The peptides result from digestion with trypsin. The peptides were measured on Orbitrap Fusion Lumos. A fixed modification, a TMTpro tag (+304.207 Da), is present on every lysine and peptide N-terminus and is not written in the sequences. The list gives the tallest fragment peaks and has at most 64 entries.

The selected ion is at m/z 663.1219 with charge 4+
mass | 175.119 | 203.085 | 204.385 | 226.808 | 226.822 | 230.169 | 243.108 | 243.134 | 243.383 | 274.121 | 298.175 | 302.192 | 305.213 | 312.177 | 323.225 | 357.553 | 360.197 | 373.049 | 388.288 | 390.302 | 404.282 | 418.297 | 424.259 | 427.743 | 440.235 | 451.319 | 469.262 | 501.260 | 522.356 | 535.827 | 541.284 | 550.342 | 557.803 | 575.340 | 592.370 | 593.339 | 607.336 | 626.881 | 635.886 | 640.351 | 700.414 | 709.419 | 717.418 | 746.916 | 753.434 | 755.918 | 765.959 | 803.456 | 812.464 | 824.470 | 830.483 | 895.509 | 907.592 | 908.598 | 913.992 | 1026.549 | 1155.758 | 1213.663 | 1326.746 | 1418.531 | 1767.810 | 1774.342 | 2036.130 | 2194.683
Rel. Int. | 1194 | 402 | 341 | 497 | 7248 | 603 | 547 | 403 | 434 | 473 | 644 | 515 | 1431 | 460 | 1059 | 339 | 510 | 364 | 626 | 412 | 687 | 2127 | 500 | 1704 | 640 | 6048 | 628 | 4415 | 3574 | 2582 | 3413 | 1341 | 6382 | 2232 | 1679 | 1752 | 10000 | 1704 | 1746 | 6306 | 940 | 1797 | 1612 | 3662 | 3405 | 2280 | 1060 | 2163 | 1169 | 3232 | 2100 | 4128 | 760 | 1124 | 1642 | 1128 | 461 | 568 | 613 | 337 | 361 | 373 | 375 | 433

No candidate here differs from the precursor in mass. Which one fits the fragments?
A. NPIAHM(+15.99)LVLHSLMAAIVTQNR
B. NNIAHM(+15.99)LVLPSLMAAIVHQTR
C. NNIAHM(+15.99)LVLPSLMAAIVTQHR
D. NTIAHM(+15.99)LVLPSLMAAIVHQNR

C, NNIAHM(+15.99)LVLPSLMAAIVTQHR.

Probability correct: 0.99
Ions assigned: 175.119 (y1); 203.085 (internal MA); 274.121 (internal MAA); 298.175 (internal LPS); 305.213 (whole tag); 312.177 (y2); 360.197 (internal M(+15.99)LV); 427.743 (b5^2); 440.235 (y3); 501.260 (b6^2); 541.284 (y4); 557.803 (b7^2); 607.336 (b8^2); 640.351 (y5); 717.418 (b4); 746.916 (b11-18^2); 753.434 (y6); 755.918 (b11^2); 803.456 (b12-18^2); 812.464 (b12^2); 824.470 (y7); 895.509 (y8); 1026.549 (y9); 1213.663 (b8); 1326.746 (b9)